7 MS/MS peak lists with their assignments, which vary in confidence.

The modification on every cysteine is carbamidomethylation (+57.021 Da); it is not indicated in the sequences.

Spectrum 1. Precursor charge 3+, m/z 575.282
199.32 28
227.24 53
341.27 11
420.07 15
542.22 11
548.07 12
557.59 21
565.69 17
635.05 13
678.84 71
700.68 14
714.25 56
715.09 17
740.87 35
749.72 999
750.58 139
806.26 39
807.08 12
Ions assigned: no ion series assigned
Candidate: none found

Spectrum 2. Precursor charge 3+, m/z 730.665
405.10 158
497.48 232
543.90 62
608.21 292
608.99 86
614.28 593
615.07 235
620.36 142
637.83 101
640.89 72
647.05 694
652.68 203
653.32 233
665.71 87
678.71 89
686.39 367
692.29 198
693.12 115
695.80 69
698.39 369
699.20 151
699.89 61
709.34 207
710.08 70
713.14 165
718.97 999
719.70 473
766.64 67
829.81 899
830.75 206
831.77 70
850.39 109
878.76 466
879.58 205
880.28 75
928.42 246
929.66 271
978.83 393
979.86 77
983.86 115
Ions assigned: no ion series assigned
Candidate: none found

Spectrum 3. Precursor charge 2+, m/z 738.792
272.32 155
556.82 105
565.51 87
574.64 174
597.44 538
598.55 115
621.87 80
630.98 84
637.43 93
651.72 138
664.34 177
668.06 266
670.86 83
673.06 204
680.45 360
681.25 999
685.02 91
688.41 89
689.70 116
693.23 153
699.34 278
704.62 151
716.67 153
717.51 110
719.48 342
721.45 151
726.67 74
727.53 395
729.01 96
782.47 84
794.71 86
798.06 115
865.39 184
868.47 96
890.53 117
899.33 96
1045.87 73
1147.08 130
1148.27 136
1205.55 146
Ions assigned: no ion series assigned
Candidate: not identified

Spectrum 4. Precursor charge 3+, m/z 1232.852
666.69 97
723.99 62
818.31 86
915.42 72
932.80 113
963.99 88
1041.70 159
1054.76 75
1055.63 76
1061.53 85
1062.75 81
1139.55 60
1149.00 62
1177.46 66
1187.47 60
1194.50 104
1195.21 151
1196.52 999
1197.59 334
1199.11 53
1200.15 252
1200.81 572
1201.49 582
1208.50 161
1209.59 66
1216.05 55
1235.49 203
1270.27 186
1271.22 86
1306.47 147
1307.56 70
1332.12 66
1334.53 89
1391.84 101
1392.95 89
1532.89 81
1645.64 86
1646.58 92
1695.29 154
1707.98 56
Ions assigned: no ion series assigned
Candidate: no reliable match

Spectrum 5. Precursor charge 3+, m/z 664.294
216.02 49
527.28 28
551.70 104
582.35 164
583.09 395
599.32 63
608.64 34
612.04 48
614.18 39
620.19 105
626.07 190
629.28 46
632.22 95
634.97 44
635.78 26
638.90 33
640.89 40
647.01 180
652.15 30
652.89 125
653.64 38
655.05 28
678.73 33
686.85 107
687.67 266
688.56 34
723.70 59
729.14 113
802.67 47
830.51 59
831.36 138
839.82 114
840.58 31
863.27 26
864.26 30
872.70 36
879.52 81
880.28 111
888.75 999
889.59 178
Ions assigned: 551.70 is y10++, 634.97 is y11++, 729.14 is y13++, 802.67 is y14++, 831.36 is y15++, 888.75 is y16++, 216.02 is b2+, 626.07 is y11-H2O++, 879.52 is y16-H2O++
Candidate: SQN[Deamidated]GFTSS[Phospho]PADDVKVETK
Certainty: 0.85
Not ruled out: SQN[Deamidated]GFTS[Phospho]SPADDVKVETK (0.05); SQN[Deamidated]GFTSSPADDVKVET[Phospho]K (0.05)
The doubt is over which residue is modified.

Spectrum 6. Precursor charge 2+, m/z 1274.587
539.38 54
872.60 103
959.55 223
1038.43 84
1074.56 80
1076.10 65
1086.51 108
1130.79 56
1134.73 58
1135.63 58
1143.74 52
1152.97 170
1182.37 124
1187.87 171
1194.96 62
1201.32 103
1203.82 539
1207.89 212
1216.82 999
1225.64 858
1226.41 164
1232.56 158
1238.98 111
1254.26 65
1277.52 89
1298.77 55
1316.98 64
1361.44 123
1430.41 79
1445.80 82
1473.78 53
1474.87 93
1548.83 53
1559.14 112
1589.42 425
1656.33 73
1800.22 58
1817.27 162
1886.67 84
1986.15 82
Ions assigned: 872.60 is y8+, 959.55 is y9+, 1074.56 is y10+, 1187.87 is y11+, 1316.98 is y12+, 1445.80 is y13+, 1559.14 is y14+, 1817.27 is y16+, 1182.37 is y20++, 1232.56 is b10+, 1361.44 is b11+, 1474.87 is b12+, 1589.42 is b13+, 1886.67 is b16+, 1298.77 is y12-H2O+, 1086.51 is b9-NH3+, 1134.73 is b10-H3PO4+, 1152.97 is b21-H3PO4++, 1225.64 is precursor-H3PO4++
Candidate: KGYTS[Phospho]DEELEELDSPLTSIVDK
Certainty: 0.50
Not ruled out: KGY[Phospho]TSDEELEELDSPLTSIVDK (0.25); KGYT[Phospho]SDEELEELDSPLTSIVDK (0.25)
The doubt is over which residue is modified.

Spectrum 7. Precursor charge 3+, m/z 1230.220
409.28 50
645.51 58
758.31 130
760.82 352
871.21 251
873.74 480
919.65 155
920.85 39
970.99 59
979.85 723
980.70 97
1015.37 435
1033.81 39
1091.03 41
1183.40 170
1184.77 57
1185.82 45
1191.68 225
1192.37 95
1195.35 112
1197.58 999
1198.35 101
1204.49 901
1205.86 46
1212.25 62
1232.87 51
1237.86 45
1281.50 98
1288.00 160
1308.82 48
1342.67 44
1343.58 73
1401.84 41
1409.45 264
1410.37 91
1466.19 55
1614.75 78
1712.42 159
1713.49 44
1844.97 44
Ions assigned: no ion series assigned
Candidate: unknown

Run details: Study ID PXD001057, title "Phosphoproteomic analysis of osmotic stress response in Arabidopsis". Species of origin: Arabidopsis thaliana. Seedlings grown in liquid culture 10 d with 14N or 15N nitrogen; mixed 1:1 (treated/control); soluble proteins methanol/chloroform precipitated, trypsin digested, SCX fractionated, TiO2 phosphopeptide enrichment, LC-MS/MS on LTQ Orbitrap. The instrument used was LTQ Orbitrap. Fragments were measured at unit resolution, so match them within 0.5 m/z.